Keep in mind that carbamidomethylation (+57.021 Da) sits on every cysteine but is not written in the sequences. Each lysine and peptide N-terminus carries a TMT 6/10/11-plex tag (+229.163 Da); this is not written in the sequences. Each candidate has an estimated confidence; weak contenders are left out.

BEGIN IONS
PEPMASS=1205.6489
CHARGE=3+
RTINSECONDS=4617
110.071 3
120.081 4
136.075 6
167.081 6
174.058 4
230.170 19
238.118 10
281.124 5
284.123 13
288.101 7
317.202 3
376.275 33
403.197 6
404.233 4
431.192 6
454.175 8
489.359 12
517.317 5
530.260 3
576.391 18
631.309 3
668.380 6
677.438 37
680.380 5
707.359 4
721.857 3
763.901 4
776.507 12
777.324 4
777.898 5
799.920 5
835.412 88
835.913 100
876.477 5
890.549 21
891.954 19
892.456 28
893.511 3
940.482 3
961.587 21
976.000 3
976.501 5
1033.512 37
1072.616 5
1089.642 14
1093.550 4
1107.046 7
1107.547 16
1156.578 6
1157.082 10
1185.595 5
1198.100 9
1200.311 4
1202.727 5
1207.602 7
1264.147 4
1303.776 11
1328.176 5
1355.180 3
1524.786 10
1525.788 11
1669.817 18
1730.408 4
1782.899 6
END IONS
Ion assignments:
- y1, 376.275
- y2, 489.359
- y3, 576.391
- y4, 677.438
- y5, 776.507
- y6, 890.549
- y7, 961.587
- y8, 1089.642
- y9, 1202.727
- y10, 1303.776
- b1, 317.202
- b2, 404.233
- b3, 517.317
- b4, 680.380
- b12^2+, 777.898
- b13, 1669.817
- b13^2+, 835.412
- b14, 1782.899
- b14^2+, 891.954
- b15^2+, 940.482
- b16^2+, 976.000
- b17^2+, 1033.512
- b18^2+, 1107.046
- b19^2+, 1156.578
- y8-NH3, 1072.616
- b6-NH3, 876.477
- b10-NH3^2+, 631.309
- b20-H2O^2+, 1198.100
- internal PAD, 284.123
- internal PADF, 431.192
- internal PADFV, 530.260
- Imm-F, 120.081
- Imm-Y, 136.075
- cleaved tag, 230.170
- b13^2+ isotope, 835.913
- b14^2+ isotope, 892.456
- b16^2+ isotope, 976.501
- b18^2+ isotope, 1107.547
- b19^2+ isotope, 1157.082
Assignment: SSIYGRPGACYIDIPADFVTLQANVTSIK - near certain, 99%
Modified residues: only the fixed ones; Calculated monoisotopic mass: 3613.9220 Da; Bonds covered: 21 of 28; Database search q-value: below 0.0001; Taxon: Mus musculus; Order not fixed by the main ion series: G5-I12

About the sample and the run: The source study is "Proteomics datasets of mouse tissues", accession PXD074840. Sampled organism(s): Mus musculus. Cleavage enzyme: trypsin. The mass spectrometer used was Orbitrap Exploris 240, with HCD as the fragmentation method.